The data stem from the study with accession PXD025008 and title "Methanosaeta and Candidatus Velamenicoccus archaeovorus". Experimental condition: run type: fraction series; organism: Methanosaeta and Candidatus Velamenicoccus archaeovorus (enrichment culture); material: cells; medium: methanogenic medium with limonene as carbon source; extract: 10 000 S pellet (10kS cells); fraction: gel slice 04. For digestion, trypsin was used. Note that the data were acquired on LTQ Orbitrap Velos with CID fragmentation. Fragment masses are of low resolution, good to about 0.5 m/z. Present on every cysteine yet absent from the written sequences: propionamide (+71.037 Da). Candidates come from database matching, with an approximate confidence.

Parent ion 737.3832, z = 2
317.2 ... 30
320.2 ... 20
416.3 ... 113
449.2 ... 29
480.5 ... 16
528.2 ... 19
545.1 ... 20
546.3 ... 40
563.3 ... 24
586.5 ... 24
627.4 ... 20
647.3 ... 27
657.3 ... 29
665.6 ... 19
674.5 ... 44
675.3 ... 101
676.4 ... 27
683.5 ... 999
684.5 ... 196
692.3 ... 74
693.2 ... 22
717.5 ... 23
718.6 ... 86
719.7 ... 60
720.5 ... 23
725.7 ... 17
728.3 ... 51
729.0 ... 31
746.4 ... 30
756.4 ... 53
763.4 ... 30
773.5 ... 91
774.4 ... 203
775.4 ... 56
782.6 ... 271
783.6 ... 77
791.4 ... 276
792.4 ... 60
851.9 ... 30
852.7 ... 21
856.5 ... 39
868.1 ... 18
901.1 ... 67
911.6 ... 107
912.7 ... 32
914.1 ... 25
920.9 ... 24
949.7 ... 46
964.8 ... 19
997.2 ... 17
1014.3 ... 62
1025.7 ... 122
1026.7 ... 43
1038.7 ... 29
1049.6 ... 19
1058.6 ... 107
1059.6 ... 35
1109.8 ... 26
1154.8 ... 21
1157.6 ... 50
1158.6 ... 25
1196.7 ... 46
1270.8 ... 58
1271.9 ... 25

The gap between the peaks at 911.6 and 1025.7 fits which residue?
With a residue mass of 114.0, asparagine (N) matches the gap of 114.1.

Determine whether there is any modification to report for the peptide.
No reportable modification.

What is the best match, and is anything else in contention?
FGDENEVPGIVLGK (firm, 99%)

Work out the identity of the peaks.
317.2 (y3), 320.2 (b3), 416.3 (y4), 449.2 (b4), 546.3 (b5-NH3), 563.3 (b5), 586.5 (y6), 674.5 (b6-H2O), 675.3 (b6-NH3), 676.4 (b6-NH3 iso1), 683.5 (y7), 684.5 (y7 iso1), 692.3 (b6), 693.2 (b6 iso1), 763.4 (a7), 773.5 (b7-H2O), 774.4 (b7-NH3), 775.4 (b7-NH3 iso1), 782.6 (y8), 783.6 (y8 iso1), 791.4 (b7), 792.4 (b7 iso1), 911.6 (y9), 912.7 (y9 iso1), 1025.7 (y10), 1026.7 (y10 iso1), 1058.6 (b10), 1059.6 (b10 iso1), 1154.8 (y11), 1157.6 (b11), 1158.6 (b11 iso1), 1270.8 (b12), 1271.9 (b12 iso1)

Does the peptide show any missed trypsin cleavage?
Zero.

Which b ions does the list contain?
b3, b4, b5, b6, b7, b10, b11 and b12.

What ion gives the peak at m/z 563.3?
The peak at m/z 563.3 is the ion b5, which here means the first 5 residues (FGDEN), charge 1+.

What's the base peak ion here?
For m/z 683.5, the assignment is y7: the last 7 residues (PGIVLGK), charge 1+.